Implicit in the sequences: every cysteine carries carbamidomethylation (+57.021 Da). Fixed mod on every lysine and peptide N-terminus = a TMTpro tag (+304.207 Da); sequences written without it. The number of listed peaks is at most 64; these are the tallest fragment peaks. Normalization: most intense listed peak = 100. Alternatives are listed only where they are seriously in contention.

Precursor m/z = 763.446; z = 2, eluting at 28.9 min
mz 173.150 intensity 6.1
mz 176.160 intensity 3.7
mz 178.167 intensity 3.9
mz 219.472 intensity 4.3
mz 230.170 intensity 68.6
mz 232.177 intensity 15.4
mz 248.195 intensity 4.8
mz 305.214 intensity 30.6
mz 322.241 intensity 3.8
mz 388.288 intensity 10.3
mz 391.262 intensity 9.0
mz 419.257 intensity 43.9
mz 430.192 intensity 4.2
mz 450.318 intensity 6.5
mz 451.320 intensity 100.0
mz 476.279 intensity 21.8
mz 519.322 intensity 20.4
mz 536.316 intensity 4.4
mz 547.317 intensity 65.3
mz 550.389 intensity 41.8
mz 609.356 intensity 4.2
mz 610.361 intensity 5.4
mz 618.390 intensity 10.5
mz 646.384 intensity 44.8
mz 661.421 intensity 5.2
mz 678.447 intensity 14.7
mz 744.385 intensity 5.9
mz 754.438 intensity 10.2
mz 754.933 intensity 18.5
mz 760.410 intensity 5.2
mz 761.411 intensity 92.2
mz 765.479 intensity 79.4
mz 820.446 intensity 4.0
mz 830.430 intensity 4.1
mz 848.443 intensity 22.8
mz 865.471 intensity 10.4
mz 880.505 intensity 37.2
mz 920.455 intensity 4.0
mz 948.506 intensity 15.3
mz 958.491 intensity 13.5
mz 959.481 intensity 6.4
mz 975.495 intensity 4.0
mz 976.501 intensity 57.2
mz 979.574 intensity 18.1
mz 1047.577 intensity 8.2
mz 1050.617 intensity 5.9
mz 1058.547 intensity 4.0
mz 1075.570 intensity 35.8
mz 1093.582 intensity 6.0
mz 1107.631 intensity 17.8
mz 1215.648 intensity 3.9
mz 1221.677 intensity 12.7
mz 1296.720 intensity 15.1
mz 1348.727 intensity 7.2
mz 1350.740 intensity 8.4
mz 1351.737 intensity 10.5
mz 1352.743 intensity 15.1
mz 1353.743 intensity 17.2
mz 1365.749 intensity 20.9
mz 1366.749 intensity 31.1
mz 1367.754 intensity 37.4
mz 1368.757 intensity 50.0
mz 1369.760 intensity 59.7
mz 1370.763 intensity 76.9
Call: NGAVDSQVK
Match probability: 99%
Modified residues: only the fixed ones | Elemental formula: C53[13C]14H114N14[15N]4O21 | Monoisotopic mass: 1524.8757 Da | Explained intensity: 62% | Bonds covered: 8 of 8 | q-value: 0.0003 | Neutral mass: 1524.877 Da
Peaks accounted for: 451.320 y1, 550.389 y2, 678.447 y3, 765.479 y4, 880.505 y5, 979.574 y6, 1050.617 y7, 1107.631 y8, 419.257 b1, 476.279 b2, 547.317 b3, 646.384 b4, 761.411 b5, 848.443 b6, 976.501 b7, 1075.570 b8, 661.421 y3-NH3, 744.385 b5-NH3, 830.430 b6-H2O, 958.491 b7-H2O, 959.481 b7-NH3, 1058.547 b8-NH3, 391.262 a1, 519.322 a3, 618.390 a4, 820.446 a6, 948.506 a7, 1047.577 a8, 754.438 parent-H2O(2+), 754.933 parent-NH3(2+), 430.192 internal-VDSQ, 305.214 whole tag

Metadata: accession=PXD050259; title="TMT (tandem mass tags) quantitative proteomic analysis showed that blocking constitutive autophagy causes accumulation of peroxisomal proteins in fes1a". Sample origin: Arabidopsis thaliana. Proteins were digested with trypsin. Tandem mass spectra were obtained on Q Exactive HF by means of HCD fragmentation.